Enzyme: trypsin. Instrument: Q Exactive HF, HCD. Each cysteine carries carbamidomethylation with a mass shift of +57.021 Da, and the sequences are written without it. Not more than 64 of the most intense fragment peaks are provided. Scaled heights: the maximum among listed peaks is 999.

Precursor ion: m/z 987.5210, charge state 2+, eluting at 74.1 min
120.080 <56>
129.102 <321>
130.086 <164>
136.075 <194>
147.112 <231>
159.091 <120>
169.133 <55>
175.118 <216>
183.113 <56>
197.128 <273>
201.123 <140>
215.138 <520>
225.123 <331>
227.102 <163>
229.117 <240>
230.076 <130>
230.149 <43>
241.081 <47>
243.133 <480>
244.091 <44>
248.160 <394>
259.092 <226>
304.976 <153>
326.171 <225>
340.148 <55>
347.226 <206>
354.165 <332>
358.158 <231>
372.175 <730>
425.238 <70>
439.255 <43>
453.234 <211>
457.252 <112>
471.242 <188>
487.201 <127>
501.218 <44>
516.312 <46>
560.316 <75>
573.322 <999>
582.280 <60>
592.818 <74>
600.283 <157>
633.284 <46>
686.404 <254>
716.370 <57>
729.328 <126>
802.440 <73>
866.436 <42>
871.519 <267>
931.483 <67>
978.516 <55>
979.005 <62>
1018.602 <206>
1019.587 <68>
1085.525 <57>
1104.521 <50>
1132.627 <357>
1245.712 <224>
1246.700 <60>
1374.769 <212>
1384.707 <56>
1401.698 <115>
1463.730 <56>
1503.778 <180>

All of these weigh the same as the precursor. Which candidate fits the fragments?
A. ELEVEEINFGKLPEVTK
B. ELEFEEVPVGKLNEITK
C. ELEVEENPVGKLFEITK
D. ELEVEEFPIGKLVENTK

Select A (ELEVEEINFGKLPEVTK). Ion types: b and y; matched: 14 for A, 4 for B, 10 for C and 10 for D.

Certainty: 99%
What each peak is:
  573.322 y5
  372.175 b3
  215.138 a2
  243.133 b2
  248.160 y2
  1132.627 y10
  354.165 b3-H2O
  225.123 b2-H2O
  129.102 y1-H2O
  871.519 y8
  686.404 y6
  229.117 internal EV
  147.112 y1
  358.158 internal EVE
  259.092 internal EE
  326.171 internal PEV
  1245.712 y11
  1374.769 y12
  453.234 b4-H2O
  347.226 y3
  471.242 b4
  130.086 y1-NH3
  227.102 internal PE
  600.283 b5
  201.123 internal VT
  487.201 internal EVEE
  729.328 b6
  979.005 parent-NH3²⁺
  582.280 b5-H2O
  183.113 internal VT-H2O
  120.080 immonium F
  978.516 parent-H2O²⁺
  340.148 internal EVE-H2O
  241.081 internal EE-H2O
  230.149 y2-H2O
  439.255 internal LPEV